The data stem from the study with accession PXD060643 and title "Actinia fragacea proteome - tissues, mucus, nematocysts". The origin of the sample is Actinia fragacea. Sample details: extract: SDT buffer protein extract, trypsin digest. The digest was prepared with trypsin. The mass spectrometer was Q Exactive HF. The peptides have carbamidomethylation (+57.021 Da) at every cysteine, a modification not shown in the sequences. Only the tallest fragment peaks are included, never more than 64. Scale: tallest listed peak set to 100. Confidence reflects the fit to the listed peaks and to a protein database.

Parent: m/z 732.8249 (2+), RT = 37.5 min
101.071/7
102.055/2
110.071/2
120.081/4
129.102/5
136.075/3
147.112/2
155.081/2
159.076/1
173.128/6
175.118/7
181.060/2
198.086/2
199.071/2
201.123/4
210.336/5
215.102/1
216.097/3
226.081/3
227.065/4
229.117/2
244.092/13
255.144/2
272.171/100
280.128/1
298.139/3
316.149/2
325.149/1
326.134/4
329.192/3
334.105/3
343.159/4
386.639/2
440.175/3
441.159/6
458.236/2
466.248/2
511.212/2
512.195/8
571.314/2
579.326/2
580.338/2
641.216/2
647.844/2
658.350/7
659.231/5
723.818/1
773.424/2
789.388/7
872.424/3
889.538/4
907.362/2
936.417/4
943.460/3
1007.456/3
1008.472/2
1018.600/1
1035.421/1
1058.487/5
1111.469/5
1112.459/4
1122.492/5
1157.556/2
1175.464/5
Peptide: QDVDAM(+15.99)MSLADPR
ID confidence: confident
Other possibilities: none
Error: -2.2 ppm
Intensity explained: 76%
Backbone bonds with an ion: 10 of 12
Protein: Calmodulin-like protein 12 (LOC116305655, A0A6P8IVY0)
Precursor neutral mass: 1463.635 Da
Fragment assignments: y2 (272.171), b2 (244.092), b5-NH3 (512.195), y1 (175.118), y6 (658.350), y7 (789.388), a1 (101.071), b4-NH3 (441.159), int. SL-CO (173.128), b6-NH3 (659.231), b11-H2O (1175.464), y10 (1122.492), y10-CH4SO (1058.487), int. SL (201.123), b3 (343.159), b2-NH3 (227.065), y8 (936.417), b3-NH3 (326.134), y9-CH4SO (943.460), y8-CH4SO (872.424), b4-H2O (440.175), b2-H2O (226.081), a2 (216.097), y9 (1007.456), int. DAM(+15.99) (334.105), y5 (571.314), y2-NH3 (255.144), y4 (458.236), y11-CH4SO (1157.556), b5-H2O (511.212), precursor-H2O^2+ (723.818), int. DV (215.102), b3-H2O (325.149)